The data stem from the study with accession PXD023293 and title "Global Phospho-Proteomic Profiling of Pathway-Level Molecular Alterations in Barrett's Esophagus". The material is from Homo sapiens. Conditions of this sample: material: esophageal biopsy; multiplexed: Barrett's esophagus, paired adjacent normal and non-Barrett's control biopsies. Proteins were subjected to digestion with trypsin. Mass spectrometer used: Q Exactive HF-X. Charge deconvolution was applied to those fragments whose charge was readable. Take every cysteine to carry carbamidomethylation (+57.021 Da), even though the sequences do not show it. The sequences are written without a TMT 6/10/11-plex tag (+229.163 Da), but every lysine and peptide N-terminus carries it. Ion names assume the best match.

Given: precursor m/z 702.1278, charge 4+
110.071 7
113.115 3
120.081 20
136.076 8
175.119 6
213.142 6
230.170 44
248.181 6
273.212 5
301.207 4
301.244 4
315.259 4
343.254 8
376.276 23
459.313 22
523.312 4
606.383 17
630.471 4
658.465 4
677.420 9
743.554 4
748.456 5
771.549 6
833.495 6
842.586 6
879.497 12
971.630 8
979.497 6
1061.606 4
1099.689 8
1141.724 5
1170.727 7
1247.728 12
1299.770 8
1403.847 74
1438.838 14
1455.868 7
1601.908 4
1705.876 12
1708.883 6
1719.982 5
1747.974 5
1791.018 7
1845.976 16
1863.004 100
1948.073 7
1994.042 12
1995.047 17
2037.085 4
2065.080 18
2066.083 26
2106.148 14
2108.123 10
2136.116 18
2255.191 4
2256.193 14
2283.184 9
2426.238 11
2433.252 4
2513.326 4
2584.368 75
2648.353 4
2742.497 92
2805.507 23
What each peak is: {"y1": 376.28, "y2": 523.31, "b1": 301.21, "b2": 658.47, "b3": 771.55, "b4": 842.59, "b5": 971.63, "b6": 1099.69, "b7": 1170.73, "b8": 1299.77, "b9": 1455.87, "b11": 1747.97, "b12": 1863.00, "b13": 1994.04, "b14": 2065.08, "b15": 2136.12, "b16": 2283.18, "y2-CH4SO": 459.31, "y3-CH4SO": 606.38, "y4-CH4SO": 677.42, "y5-CH4SO": 748.46, "y6-CH4SO": 879.50, "b9-NH3": 1438.84, "b10-NH3": 1601.91, "b12-NH3": 1845.98, "a1": 273.21, "a2": 630.47, "a3": 743.55, "a11": 1719.98, "a14": 2037.09, "a15": 2108.12, "a16": 2255.19, "immonium F": 120.08, "immonium Y": 136.08, "cleaved tag": 230.17, "b13 13C": 1995.05, "b14 13C": 2066.08}
Match: AKLAEQAERYEDMAAFM[+15.9949]K - 99%
Modified residues: oxidation on M17; Elemental formula: C115[13C]12H204N27[15N]3O36S2; Error: +0.4 ppm; Cleavages seen: 16 of 17; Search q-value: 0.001; From protein: 14-3-3 protein sigma (SFN, P31947); Position in protein: 10-27; Taxon: Homo sapiens; Residues whose order the peaks leave open: Y10-E11